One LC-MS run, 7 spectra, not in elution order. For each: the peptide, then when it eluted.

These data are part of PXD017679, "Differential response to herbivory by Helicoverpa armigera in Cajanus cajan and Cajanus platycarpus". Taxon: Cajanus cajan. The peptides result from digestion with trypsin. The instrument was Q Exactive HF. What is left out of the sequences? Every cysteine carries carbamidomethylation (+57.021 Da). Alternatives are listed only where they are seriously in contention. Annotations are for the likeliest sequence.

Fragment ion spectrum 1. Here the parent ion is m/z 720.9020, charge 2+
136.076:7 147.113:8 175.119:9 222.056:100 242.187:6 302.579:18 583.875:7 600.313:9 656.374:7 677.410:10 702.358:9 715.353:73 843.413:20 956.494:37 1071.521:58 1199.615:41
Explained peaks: 175.12 (y1) | 715.35 (y5) | 843.41 (y6) | 956.49 (y7) | 1071.52 (y8) | 1199.62 (y9) | 600.31 (y9^2) | 242.19 (b2)
Match: LKKDIQPWQER [99%]
Recorded at 36.9 min

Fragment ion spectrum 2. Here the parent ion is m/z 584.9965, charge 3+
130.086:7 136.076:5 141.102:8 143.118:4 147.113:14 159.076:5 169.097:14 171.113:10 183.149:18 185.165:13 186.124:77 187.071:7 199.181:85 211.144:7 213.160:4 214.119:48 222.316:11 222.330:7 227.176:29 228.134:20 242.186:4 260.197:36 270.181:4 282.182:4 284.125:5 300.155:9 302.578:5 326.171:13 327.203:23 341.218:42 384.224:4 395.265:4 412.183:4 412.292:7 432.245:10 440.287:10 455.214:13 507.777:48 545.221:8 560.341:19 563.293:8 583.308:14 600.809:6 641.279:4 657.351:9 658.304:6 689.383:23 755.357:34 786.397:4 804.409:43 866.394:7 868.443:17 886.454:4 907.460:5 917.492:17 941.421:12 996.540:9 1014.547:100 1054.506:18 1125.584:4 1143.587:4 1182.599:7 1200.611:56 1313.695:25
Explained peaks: 147.11 (y1) | 260.20 (y2) | 432.25 (y4) | 560.34 (y5) | 689.38 (y6) | 804.41 (y7) | 917.49 (y8) | 1014.55 (y9) | 507.78 (y9^2) | 1143.59 (y10) | 1200.61 (y11) | 600.81 (y11^2) | 1313.70 (y12) | 657.35 (y12^2) | 227.18 (b2) | 341.22 (b3) | 440.29 (b4) | 130.09 (y1-NH3) | 242.19 (y2-H2O) | 786.40 (y7-H2O) | 996.54 (y9-H2O) | 1125.58 (y10-H2O) | 563.29 (y10-H2O^2) | 1182.60 (y11-H2O) | 199.18 (a2) | 412.29 (a4) | 143.12 (internal LG-CO) | 159.08 (internal GE-CO) | 171.11 (internal LG) | 183.15 (internal PI-CO) | 185.17 (internal VL-CO) | 186.12 (internal KG) | 187.07 (internal GE) | 211.14 (internal PI) | 213.16 (internal VL) | 214.12 (internal NV) | 228.13 (internal IN) | 270.18 (internal VLG) | 284.13 (internal GEP) | 300.16 (internal LGE) | 326.17 (internal PID) | 327.20 (internal INV) | 384.22 (internal NVLG) | 455.21 (internal EPID) | 583.31 (internal PIDEK)
Match: IINVLGEPIDEKGDLK [99%]
Recorded at 69.6 min

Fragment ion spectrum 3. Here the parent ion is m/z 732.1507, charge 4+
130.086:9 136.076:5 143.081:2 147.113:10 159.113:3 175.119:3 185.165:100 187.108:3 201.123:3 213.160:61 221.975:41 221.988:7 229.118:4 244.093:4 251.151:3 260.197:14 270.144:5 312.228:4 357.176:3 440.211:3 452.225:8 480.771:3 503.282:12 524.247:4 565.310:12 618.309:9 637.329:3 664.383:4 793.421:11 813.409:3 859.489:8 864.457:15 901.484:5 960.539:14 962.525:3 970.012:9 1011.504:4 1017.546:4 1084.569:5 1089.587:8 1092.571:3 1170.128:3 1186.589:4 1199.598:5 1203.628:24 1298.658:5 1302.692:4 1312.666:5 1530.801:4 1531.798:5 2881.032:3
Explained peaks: 147.11 (y1) | 260.20 (y2) | 503.28 (y4) | 618.31 (y5) | 859.49 (y7) | 960.54 (y8) | 480.77 (y8^2) | 1089.59 (y9) | 1203.63 (y10) | 1302.69 (y11) | 1530.80 (y13) | 901.48 (y16^2) | 970.01 (y17^2) | 1170.13 (y21^2) | 213.16 (b2) | 312.23 (b3) | 130.09 (y1-NH3) | 1186.59 (y10-NH3) | 1017.55 (y18-H2O^2) | 185.17 (a2) | 159.11 (internal VS-CO) | 187.11 (internal VS) | 201.12 (internal SL) | 229.12 (internal DL) | 244.09 (internal NE) | 251.15 (internal LH) | 357.18 (internal NEI) | 1531.80 (y13 iso1)
Match: LVVSTSSSLLHTAVDLVNETKLDNEIK [99%]
Further peaks fit a co-eluting peptide: LASLFDQAGTVEVAEVIYNR/3 at m/z 732.38, with 175.12 (y1) | 452.23 (y3) | 565.31 (y4) | 664.38 (y5) | 793.42 (y6) | 864.46 (y7) | 1092.57 (y9)
Recorded at 105.8 min

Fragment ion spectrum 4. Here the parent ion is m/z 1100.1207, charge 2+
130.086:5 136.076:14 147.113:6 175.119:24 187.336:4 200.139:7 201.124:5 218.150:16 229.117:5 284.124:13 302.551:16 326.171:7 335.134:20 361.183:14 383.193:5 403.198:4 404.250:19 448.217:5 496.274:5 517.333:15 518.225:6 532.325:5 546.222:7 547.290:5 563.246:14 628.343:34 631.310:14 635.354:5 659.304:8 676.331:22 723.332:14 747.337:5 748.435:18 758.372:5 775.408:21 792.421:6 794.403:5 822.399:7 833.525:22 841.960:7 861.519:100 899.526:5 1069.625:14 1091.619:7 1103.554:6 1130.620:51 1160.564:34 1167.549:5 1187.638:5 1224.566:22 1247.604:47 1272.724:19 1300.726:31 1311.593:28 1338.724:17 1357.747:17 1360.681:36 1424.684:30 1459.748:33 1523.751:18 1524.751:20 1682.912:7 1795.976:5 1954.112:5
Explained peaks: 147.11 (y1) | 218.15 (y2) | 404.25 (y4) | 517.33 (y5) | 899.53 (y9) | 1069.63 (y11) | 1338.72 (y14) | 635.35 (b5) | 748.44 (b6) | 861.52 (b7) | 1130.62 (b10) | 1187.64 (b11) | 1300.73 (b12) | 1357.75 (b13) | 792.42 (b15^2) | 1682.91 (b16) | 841.96 (b16^2) | 130.09 (y1-NH3) | 200.14 (y2-H2O) | 201.12 (y2-NH3) | 833.53 (a7) | 1272.72 (a12) | 1091.62 (precursor-NH3^2) | 284.12 (internal GPE) | 326.17 (internal PEV) | 383.19 (internal LPGD) | 136.08 (immonium Y)
Match: RYTITLLPGDGIGPEVISVAK [99%]
Further peaks fit a co-eluting peptide: DLYGNIVLSGGSTM[+15.9949]FPGIADR/2 at m/z 1100.04, with 175.12 (y1) | 229.12 (b2) | 361.18 (y3) | 563.25 (b5) | 628.34 (y6) | 676.33 (b6) | 775.41 (y7) | 1167.55 (y11) | 1224.57 (y12) | 1311.59 (y13) | 1424.68 (y14) | 1523.75 (y15)
Recorded at 95.0 min

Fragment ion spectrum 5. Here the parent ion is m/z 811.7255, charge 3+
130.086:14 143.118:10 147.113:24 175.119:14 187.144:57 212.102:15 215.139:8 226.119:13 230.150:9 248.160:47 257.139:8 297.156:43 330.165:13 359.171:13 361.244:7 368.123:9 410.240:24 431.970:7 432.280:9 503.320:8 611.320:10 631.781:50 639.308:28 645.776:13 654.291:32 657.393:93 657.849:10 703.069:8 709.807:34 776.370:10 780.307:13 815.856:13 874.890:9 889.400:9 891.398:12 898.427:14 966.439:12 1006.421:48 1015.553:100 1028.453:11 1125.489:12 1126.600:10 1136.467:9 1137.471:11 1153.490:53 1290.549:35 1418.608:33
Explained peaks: 147.11 (y1) | 248.16 (y2) | 361.24 (y3) | 432.28 (y4) | 503.32 (y5) | 657.39 (y7) | 1015.55 (y10) | 215.14 (b2) | 330.17 (b3) | 639.31 (b6) | 776.37 (b7) | 891.40 (b8) | 1006.42 (b9) | 1153.49 (b10) | 1290.55 (b11) | 645.78 (b11^2) | 1418.61 (b12) | 709.81 (b12^2) | 130.09 (y1-NH3) | 230.15 (y2-H2O) | 1028.45 (b19-NH3^2) | 187.14 (a2) | 1125.49 (a10) | 212.10 (internal PN) | 226.12 (internal QP) | 297.16 (internal PGAA) | 359.17 (internal PNF) | 368.12 (internal HDD) | 410.24 (internal PGAAI)
Match: TLDTAHHDDFHQPNFPGAAITK [99%]
Recorded at 57.5 min

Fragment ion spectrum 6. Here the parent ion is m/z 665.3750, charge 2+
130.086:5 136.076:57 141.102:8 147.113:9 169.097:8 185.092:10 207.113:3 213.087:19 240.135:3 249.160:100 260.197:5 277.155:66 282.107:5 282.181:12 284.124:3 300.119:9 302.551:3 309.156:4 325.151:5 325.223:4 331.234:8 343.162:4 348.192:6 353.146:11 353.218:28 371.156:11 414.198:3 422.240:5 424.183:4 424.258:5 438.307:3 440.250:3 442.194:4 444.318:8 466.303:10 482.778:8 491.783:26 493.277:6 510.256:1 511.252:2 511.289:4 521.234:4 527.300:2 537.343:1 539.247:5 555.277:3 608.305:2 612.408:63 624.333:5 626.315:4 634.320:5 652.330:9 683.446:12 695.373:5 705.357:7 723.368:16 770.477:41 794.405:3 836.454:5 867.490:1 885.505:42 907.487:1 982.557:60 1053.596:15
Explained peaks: 147.11 (y1) | 260.20 (y2) | 331.23 (y3) | 444.32 (y4) | 612.41 (y6) | 683.45 (y7) | 770.48 (y8) | 885.51 (y9) | 982.56 (y10) | 491.78 (y10^2) | 1053.60 (y11) | 527.30 (y11^2) | 277.16 (b2) | 348.19 (b3) | 130.09 (y1-NH3) | 867.49 (y9-H2O) | 482.78 (y10-H2O^2) | 249.16 (a2) | 141.10 (internal AP-CO) | 169.10 (internal AP) | 185.09 (internal PD-CO) | 213.09 (internal PD) | 240.14 (internal APA) | 282.11 (internal PDS-H2O) | 282.18 (internal PAL) | 284.12 (internal APD) | 300.12 (internal PDS) | 353.22 (internal APAL) | 371.16 (internal APDS) | 466.30 (internal PALAI) | 539.25 (internal PDSAPA) | 136.08 (immonium Y)
Match: LYAPDSAPALAIK [99%]
Recorded at 69.7 min

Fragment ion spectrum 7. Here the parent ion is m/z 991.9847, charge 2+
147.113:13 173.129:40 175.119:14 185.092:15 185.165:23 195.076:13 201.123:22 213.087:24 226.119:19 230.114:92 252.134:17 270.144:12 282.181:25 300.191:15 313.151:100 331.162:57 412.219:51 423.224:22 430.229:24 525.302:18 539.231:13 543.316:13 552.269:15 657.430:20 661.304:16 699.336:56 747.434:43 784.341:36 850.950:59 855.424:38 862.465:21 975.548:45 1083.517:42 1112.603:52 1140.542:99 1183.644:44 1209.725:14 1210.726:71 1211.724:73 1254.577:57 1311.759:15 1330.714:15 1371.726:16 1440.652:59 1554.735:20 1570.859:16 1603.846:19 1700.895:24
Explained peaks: 147.11 (y1) | 423.22 (y3) | 552.27 (y4) | 699.34 (y5) | 855.42 (y7) | 1083.52 (y9) | 1140.54 (y10) | 1254.58 (y11) | 1440.65 (y12) | 230.11 (b2) | 331.16 (b3) | 430.23 (b4) | 543.32 (b5) | 213.09 (b2-NH3) | 313.15 (b3-H2O) | 412.22 (b4-H2O) | 525.30 (b5-H2O) | 173.13 (internal TV-CO) | 201.12 (internal TV) | 661.30 (internal PMGVFE)
Match: TQTVIWNGPMGVFEFEK [99%]
Recorded at 106.6 min